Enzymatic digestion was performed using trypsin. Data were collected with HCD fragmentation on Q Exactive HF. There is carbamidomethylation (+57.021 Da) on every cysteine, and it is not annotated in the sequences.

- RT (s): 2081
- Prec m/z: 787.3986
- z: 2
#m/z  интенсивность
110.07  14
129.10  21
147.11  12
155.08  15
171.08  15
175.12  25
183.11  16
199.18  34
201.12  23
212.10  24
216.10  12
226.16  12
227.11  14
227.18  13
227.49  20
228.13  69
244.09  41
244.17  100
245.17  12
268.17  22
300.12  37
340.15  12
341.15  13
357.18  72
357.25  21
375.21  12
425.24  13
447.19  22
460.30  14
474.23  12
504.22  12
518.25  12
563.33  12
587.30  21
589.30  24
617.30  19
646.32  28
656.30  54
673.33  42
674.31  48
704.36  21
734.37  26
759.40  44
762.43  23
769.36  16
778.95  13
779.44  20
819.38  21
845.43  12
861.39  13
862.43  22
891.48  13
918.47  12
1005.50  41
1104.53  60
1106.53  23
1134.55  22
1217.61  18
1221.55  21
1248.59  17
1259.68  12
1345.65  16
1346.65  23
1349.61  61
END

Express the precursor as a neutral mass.
From (m/z − 1.00728) × 2 we get 1572.783 Da.

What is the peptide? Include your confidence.
INEINQQFLDDPK [secure, 99%]

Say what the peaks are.
129.10: y1-H2O+, 147.11: y1+, 228.13: b2+, 244.17: y2+, 340.15: b3-NH3+, 357.18: b3+, 474.23: y4+, 587.30: y5+, 734.37: y6+, 862.43: y7+, 1104.53: y9+, 1217.61: y10+, 1346.65: y11+